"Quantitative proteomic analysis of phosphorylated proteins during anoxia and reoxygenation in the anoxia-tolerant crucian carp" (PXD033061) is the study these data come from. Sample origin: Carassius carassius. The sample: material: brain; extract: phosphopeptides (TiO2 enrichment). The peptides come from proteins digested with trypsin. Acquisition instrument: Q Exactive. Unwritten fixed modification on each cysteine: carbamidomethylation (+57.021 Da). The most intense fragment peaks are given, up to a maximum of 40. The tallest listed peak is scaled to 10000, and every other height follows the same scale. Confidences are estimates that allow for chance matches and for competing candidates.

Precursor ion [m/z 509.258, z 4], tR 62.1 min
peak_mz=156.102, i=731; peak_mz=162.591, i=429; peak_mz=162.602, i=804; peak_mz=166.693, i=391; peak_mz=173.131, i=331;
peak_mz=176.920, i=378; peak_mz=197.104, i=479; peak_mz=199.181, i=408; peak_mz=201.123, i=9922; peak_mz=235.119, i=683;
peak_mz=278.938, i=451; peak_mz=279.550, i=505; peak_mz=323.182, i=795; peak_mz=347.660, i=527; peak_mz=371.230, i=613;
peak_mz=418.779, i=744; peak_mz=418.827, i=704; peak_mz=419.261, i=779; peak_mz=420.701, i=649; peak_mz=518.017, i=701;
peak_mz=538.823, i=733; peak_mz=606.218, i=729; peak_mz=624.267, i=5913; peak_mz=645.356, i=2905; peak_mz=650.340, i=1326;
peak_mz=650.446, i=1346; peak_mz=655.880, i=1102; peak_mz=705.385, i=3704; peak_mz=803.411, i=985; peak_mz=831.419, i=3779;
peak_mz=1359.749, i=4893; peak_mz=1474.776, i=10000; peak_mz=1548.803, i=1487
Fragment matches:
a2: 201.12
y6^2+: 323.18
y4: 419.26
y6: 645.36
y15^2+: 803.41
y8: 831.42
y13: 1359.75
y14: 1474.78
Call: DIEAMDSSILKGEPESGKK
How sure: 90%
PTMs: none
Chemical formula: C85H144N22O33S
Theoretical neutral mass: 2032.9987 Da
Matched intensity: 57%
Backbone bonds with an ion: 6 of 18
Order not fixed by the main ion series: D1-A4, S7-K11, G12-E13, P14-E15, S16-K19